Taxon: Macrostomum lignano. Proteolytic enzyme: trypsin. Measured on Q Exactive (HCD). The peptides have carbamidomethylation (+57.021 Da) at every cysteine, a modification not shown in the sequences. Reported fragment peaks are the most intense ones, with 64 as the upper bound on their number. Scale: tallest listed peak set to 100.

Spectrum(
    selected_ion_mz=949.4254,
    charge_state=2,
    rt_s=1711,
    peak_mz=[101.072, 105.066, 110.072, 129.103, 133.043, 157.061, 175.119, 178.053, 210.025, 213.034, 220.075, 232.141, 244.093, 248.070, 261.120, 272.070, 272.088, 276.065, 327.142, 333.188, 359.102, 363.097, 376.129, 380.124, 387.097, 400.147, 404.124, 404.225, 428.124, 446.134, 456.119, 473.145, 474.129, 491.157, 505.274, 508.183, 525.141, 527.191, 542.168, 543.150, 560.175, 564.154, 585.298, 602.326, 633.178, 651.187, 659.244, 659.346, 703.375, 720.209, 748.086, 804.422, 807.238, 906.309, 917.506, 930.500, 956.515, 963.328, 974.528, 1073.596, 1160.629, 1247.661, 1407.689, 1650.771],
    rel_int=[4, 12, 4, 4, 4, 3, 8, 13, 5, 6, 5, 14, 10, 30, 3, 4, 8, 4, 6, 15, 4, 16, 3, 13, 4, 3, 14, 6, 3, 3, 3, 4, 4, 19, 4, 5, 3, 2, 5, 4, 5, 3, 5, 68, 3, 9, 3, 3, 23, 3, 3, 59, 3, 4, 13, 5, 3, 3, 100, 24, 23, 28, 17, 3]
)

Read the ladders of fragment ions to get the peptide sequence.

The precursor is at m/z 949.4254, its charge is 2+, and its neutral mass is 1896.836 Da.

In the y series, reading runs from the C-terminus and begins at water plus a proton (19.018):
y1 175.119: +156.101 = R
y2 232.141: +57.022 = G
y3 333.188: +101.047 = T
y4 404.225: +71.037 = A
y5 505.274: +101.049 = T
y6 602.326: +97.052 = P
y7 703.375: +101.049 = T
y8 804.422: +101.047 = T
y9 917.506: +113.084 = L/I
y10 974.528: +57.022 = G
y11 1073.596: +99.068 = V
y12 1160.629: +87.033 = S
y13 1247.661: +87.032 = S
y14 1407.689: +160.028 = C(+57.02)
y16 1650.771: +243.082 = a gap (could be D + Q, or E + N, or G + W, in either order)
MH+ exceeds the last y ion by 247.07, corresponding to a gap (could be C(+57.02) + S, in either order)

b series, read from the N-terminus, beginning at a proton (1.007):
b2 248.070: +247.063 = a gap (could be C(+57.02) + S, in either order)
b3 363.097: +115.027 = D
b4 491.157: +128.060 = Q
b5 651.187: +160.030 = C(+57.02)

These steps get as far as <247.063>DQCSSVGLTTPTATGR, leaving the gaps open. L stands for leucine or isoleucine, which have the same mass.

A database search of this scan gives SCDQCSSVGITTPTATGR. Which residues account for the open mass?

Gap 247.063 -> SC(+57.02) (247.063)
Whole peptide: calculated 1896.831 Da, measured 1896.836.

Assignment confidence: high, 99%
Interpreted peaks:
974.528  y10
602.326  y6
804.422  y8
248.070  b2
1247.661  y13
1073.596  y11
703.375  y7
1160.629  y12
491.157  b4
1407.689  y14
363.097  b3
333.188  y3
404.124  int CDQ
232.141  y2
917.506  y9
244.093  int DQ
651.187  b5
175.119  y1
404.225  y4
585.298  y6-NH3
220.075  a2
473.145  b4-H2O
276.065  int CD
101.072  immonium Q
133.043  immonium C(cam)
906.309  b8-H2O
505.274  y5
474.129  b4-NH3
376.129  int QCS
807.238  b7-H2O
720.209  b6-H2O
1650.771  y16
633.178  b5-H2O
963.328  b9-H2O
956.515  y10-H2O
564.154  int CDQC